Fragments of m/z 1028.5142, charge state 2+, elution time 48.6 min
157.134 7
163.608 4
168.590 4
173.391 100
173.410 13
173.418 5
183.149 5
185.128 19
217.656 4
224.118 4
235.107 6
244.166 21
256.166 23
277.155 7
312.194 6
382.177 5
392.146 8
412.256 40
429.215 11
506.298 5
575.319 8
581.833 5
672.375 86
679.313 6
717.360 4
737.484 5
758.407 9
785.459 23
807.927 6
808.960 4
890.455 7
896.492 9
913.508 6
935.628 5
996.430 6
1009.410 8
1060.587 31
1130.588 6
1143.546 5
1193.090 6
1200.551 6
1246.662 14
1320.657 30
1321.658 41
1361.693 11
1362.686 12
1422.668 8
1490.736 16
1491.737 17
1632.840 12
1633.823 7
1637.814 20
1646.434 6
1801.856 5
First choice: AIAYFEDWFQIPYPAPK
Probability correct: 0.99
Alternatives: none close
Molecular formula: C103H138N20O25; Cleavages seen: 13 of 16; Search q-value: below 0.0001; Protein match: Aminopeptidase (pepN, A0A0D8FXE1); Protein positions: 237-253; Organism: Ferrimicrobium acidiphilum; Termini: one end was not made by the enzyme
Annotated peaks:
157.134: a2
185.128: b2
235.107: int AY
244.166: y2
256.166: b3
382.177: int AYF
392.146: int FED
412.256: y4
429.215: int PYPA
575.319: y5
672.375: y6
785.459: y7
896.492: y8-NH3
913.508: y8
1060.587: y9
1246.662: y10
1361.693: y11
1362.686: y11 13C
1490.736: y12
1491.737: y12 13C
1637.814: y13

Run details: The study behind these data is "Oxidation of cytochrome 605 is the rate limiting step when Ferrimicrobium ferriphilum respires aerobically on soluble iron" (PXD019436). Derived from Ferrimicrobium acidiphilum DSM 19497. Sample details: run type: fraction series; strain: DSM 19497; material: cells; fraction: basic reverse phase fraction 05. The peptides come from proteins digested with trypsin. Peptides were fragmented with HCD and the spectra were recorded on Orbitrap Fusion.